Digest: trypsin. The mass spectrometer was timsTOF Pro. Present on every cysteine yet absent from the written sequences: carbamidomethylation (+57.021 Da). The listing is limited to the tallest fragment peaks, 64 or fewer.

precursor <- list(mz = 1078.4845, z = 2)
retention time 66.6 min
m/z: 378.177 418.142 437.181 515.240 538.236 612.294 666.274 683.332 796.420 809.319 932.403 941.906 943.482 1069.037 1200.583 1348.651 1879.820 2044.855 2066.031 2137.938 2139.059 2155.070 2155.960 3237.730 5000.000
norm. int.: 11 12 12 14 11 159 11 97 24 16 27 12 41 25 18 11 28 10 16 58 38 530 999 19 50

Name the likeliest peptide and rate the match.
{"LYCEQDFEQFLAPHCAK": 0.99}

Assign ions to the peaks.
2155.960 [precursor], 612.294 [y5], 683.332 [y6], 943.482 [y8], 1879.820 [y15], 796.420 [y7], 1200.583 [y10], 809.319 [b6], 515.240 [y4], 437.181 [b3], 378.177 [y3]

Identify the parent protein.
PDZ and LIM domain protein Zasp (BJG266_LOCUS12722, A0A814CMV0, Adineta steineri), residues 401 to 417; the same sequence is also encoded elsewhere (other genes: 9).

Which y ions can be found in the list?
y3, y4, y5, y6, y7, y8, y10 and y15.

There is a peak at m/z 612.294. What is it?
The peak at m/z 612.294 is the ion y5, which here means the last 5 residues (PHCAK), charge 1+.

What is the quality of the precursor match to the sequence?
The expected m/z is 1078.4824, making the error +1.9 ppm.